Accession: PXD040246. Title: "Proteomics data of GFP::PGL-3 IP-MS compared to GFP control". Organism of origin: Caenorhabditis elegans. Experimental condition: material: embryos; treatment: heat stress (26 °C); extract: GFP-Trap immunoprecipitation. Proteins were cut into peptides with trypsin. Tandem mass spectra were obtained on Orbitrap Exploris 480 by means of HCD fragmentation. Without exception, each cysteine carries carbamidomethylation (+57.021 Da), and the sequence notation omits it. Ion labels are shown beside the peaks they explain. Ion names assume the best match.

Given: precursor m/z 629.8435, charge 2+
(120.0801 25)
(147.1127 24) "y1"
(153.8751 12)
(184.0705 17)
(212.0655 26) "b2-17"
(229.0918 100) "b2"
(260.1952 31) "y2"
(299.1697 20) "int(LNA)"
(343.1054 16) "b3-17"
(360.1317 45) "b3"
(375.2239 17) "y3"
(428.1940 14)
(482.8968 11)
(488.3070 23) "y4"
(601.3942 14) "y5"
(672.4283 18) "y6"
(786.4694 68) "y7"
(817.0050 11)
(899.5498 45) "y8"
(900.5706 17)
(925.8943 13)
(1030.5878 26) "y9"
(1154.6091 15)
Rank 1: NNMLNALLDIK (almost certain, 99%)
Bonds covered: 9 of 10 | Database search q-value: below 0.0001 | Protein: Poly [ADP-ribose] polymerase 1 (parp-1, Q9N4H4) | Residues: 687-697